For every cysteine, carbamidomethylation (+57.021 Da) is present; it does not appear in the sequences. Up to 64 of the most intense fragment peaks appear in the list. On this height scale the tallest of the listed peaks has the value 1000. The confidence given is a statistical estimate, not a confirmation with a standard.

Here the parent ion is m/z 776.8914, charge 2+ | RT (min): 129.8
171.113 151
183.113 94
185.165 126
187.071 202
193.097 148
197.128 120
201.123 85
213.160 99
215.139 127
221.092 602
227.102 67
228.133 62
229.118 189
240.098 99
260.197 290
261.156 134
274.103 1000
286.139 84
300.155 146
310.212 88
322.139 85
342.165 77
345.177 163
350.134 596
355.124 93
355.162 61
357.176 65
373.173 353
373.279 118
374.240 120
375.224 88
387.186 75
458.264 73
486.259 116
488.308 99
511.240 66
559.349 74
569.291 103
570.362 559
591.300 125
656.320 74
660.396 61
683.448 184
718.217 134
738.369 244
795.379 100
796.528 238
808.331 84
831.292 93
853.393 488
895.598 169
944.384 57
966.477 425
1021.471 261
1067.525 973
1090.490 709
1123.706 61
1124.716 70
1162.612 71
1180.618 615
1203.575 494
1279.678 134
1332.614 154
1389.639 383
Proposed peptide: SGEVLTIDFSEDLK
Reliability: firm, 99%
Also possible: none in contention
PTMs: none | Formula: C68H109N15O26 | Calculated monoisotopic mass: 1551.7668 Da | Error: +0.9 ppm | Share of listed intensity explained: 45% | Bonds covered: 9 of 13 | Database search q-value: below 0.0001 | From protein: Diaminopimelate epimerase (dapF, O67693) | Protein's organism: Aquifex aeolicus | Order not fixed by the main ion series: S1-E3, S10-E11, L13-K14
Explained peaks: 260.20 y2, 274.10 b3, 286.14 GEV internal, 345.18 a4, 350.13 DFS internal, 355.16 b4-H2O, 373.17 b4, 375.22 y3, 458.26 a5, 486.26 b5, 569.29 b6-H2O, 591.30 y5, 738.37 y6, 853.39 y7, 966.48 y8, 1067.53 y9, 1180.62 y10, 1279.68 y11
Another precursor seems to contribute: AVEQDLVIIPVINK, 2+, precursor 775.96. Ions: 171.11 b2, 261.16 y2, 300.16 b3, 374.24 y3, 570.36 y5, 656.32 b6, 683.45 y6, 796.53 y7, 895.60 y8, 1123.71 y10

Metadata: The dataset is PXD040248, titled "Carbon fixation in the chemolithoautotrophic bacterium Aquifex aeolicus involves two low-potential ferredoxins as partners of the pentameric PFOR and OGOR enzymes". Taxon: Aquifex aeolicus. Sample details: strain: VF5; material: cells; medium: SME mineral medium with thiosulfate under H2/CO2; time: late exponential phase; extract: total protein extract (5% SDS), S-Trap digestion. The peptides come from proteins digested with trypsin. Precursors were fragmented using HCD; instrument: Q Exactive.